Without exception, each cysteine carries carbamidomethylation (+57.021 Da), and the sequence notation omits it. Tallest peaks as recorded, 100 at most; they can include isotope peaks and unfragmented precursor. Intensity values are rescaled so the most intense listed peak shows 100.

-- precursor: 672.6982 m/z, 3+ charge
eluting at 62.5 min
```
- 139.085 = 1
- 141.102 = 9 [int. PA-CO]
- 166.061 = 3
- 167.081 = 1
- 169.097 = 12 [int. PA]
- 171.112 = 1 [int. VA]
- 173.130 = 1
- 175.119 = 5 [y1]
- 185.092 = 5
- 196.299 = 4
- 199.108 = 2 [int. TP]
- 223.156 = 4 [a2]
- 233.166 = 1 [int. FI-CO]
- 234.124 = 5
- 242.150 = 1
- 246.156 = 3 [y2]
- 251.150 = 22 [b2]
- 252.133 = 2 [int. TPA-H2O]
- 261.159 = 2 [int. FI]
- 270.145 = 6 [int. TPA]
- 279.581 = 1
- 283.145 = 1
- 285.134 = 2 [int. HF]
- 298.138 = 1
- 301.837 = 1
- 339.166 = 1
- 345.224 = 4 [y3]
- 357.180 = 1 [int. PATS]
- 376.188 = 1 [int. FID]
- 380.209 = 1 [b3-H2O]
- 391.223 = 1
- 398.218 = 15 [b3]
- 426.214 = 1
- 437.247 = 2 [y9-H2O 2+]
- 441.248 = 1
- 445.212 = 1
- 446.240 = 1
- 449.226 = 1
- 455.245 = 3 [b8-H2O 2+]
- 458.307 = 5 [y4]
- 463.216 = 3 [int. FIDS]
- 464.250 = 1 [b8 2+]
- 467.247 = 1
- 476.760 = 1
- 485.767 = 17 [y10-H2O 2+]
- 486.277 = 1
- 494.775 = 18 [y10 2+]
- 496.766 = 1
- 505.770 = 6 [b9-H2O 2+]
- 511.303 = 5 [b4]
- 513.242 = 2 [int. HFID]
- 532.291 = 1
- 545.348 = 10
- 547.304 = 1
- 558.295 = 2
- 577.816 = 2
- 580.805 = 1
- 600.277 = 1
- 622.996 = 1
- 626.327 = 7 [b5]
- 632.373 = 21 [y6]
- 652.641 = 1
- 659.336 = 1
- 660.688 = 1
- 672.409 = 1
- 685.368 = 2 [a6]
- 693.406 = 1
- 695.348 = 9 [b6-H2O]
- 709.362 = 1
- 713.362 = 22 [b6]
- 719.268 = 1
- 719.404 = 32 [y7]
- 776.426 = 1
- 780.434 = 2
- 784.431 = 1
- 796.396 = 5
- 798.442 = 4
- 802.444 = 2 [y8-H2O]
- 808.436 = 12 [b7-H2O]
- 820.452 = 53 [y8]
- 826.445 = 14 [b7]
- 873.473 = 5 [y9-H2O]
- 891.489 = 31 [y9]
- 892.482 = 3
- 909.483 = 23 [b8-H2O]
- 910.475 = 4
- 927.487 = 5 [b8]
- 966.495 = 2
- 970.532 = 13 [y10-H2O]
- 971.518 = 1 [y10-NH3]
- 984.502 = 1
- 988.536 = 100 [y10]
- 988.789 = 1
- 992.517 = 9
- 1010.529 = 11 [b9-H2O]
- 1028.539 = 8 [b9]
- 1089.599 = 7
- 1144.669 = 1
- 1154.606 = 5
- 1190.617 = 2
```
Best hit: LHFIDSLTTPATSSSLVAR (confidence 0.99)
Monoisotopic mass: 2015.0688 Da
Error: +2.0 ppm
Matched intensity: 83%
Bond coverage: 16 of 18
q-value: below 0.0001
Protein match: 3'(2'),5'-bisphosphate nucleotidase (SMACR_05709, A0A8S8ZSU2)
Position in protein: 317-335
Species: Sordaria macrospora
Observed mass: 2015.073 Da

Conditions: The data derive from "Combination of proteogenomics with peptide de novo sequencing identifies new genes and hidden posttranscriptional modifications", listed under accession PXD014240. The sample was taken from Sordaria macrospora. Sample details: strain: R19027 (wild type); genotype: wild type; genome: PRJNA391581; material: mycelium; time: 7 days; medium: BMM liquid medium; method: trypsin digestion, pH 8. The peptides come from proteins digested with trypsin.